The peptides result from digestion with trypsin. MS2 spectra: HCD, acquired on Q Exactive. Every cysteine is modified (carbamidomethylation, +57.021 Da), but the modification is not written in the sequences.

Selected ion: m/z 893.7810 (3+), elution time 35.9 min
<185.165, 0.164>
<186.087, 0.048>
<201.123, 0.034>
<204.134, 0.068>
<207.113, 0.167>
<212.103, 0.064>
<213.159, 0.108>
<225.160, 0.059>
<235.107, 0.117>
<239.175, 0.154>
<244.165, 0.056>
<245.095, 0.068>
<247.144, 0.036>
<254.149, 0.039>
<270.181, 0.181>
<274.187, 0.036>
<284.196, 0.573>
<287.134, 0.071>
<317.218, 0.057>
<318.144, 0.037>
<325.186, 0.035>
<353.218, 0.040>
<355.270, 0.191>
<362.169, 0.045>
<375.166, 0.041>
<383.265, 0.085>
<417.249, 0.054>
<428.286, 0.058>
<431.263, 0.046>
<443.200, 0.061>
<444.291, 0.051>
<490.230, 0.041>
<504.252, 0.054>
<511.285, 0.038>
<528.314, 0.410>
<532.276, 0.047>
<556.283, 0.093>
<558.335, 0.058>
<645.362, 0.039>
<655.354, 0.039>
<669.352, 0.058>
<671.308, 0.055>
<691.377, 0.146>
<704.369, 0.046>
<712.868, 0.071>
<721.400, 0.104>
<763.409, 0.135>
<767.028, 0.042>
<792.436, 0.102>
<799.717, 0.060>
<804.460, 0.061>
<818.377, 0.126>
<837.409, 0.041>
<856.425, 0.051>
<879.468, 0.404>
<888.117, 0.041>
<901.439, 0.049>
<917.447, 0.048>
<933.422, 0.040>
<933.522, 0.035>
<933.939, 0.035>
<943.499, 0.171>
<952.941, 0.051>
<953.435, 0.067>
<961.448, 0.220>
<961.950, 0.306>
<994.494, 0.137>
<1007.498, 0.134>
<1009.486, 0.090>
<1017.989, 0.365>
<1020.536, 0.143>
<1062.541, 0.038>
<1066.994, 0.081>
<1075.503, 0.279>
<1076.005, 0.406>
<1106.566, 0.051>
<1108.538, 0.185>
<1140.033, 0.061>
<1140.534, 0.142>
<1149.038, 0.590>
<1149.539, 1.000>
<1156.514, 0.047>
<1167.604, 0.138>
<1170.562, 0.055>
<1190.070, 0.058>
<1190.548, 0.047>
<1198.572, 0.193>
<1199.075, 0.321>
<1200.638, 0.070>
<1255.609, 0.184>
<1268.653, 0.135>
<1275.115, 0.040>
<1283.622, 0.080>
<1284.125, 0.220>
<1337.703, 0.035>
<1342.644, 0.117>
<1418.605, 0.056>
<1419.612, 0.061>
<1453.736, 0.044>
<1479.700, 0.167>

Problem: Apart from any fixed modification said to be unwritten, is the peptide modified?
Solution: No modification to report.

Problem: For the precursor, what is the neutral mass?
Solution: Result 2678.321 Da; calc: (m/z − 1.00728) × 3.

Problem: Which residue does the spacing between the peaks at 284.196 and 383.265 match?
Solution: The two peaks differ by 99.069; this matches valine (V), residue mass 99.068.

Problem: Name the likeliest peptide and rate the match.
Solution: IGLVFDIGGRGDHSFNDSAYNGLVR (confident)

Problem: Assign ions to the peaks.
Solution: LV-28 internal 185.165 | SF-28 internal 207.113 | LV internal 213.159 | SF internal 235.107 | VF internal 247.144 | GLV internal 270.181 | y(2) 274.187 | b(3) 284.196 | a(4) 355.270 | VFD internal 362.169 | b(4) 383.265 | GLVF internal 417.249 | y(4) 444.291 | y(5) 558.335 | b(6) 645.362 | b(13)^2 669.352 | y(6)-17 704.369 | b(14)^2 712.868 | y(6) 721.400 | y(7) 792.436 | y(8) 879.468 | y(18)-17^2 952.941 | y(18)-17^2 isotope 953.435 | y(18)^2 961.448 | y(18)^2 isotope 961.950 | y(9) 994.494 | y(19)-17^2 1009.486 | y(19)^2 1017.989 | y(20)-17^2 1066.994 | y(20)^2 1075.503 | y(20)^2 isotope 1076.005 | y(10) 1108.538 | y(21)-18^2 1140.033 | y(21)-17^2 1140.534 | y(21)^2 1149.038 | y(21)^2 isotope 1149.539 | y(22)^2 1198.572 | y(22)^2 isotope 1199.075 | b(12) 1200.638 | y(11) 1255.609 | y(24)-17^2 1275.115 | y(24)^2 1283.622 | y(24)^2 isotope 1284.125 | b(13) 1337.703 | y(12) 1342.644 | y(13) 1479.700